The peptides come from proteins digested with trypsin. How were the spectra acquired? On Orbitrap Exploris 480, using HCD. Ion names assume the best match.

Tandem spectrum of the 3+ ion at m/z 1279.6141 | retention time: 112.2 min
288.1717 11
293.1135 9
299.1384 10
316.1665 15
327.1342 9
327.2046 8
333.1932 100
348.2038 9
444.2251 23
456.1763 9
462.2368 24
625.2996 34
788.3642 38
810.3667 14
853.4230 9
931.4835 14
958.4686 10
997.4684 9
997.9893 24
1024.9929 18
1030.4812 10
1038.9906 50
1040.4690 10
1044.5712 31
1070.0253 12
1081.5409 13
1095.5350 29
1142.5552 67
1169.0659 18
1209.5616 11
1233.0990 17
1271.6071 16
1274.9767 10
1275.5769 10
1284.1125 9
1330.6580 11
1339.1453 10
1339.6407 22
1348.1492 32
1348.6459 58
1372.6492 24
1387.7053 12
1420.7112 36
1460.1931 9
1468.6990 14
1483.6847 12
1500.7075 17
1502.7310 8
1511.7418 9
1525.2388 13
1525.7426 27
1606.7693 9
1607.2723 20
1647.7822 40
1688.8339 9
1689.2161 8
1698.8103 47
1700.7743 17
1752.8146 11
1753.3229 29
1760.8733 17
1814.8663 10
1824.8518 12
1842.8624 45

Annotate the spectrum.
333.1932 (y2); 462.2368 (y3); 625.2996 (y4); 788.3642 (y5); 958.4686 (y7); 1142.5552 (y9); 1271.6071 (y10); 1372.6492 (y11); 1500.7075 (y12); 1647.7822 (y13); 1760.8733 (y14); 997.9893 (y16^2+); 1070.0253 (y18^2+); 931.4835 (b8); 1044.5712 (b9); 1420.7112 (b13); 1698.8103 (b15); 1842.8624 (b17); 1038.9906 (b19^2+); 1095.5350 (b20^2+); 1169.0659 (b21^2+); 1233.0990 (b22^2+); 1348.1492 (b24^2+); 1468.6990 (b27^2+); 1525.2388 (b28^2+); 1606.7693 (b29^2+); 1752.8146 (b31^2+); 316.1665 (y2-NH3); 444.2251 (y3-H2O); 1483.6847 (y12-NH3); 1824.8518 (b17-H2O); 1030.4812 (b19-NH3^2+); 1339.1453 (b24-H2O^2+); 1339.6407 (b24-NH3^2+); 1460.1931 (b27-NH3^2+); 1814.8663 (a17); 293.1135 (int(YE)); 299.1384 (int(YY-CO)); 327.1342 (int(YY)); 348.2038 (int(PHL)); 456.1763 (int(YYE)); 1348.6459 (b24^2+ iso1); 1525.7426 (b28^2+ iso1); 1607.2723 (b29^2+ iso1); 1753.3229 (b31^2+ iso1)

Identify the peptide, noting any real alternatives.
RPFGISC(+57.02)LIGGFDYDGSPHLFQTEPSGIYYEWK
ID confidence: 99%

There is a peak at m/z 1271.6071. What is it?
m/z 1271.6071: y10, the last 10 residues (EPSGIYYEWK), charge 1+.

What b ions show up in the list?
b8, b9, b13, b15, b17, b19, b20, b21, b22, b24, b27, b28, b29 and b31.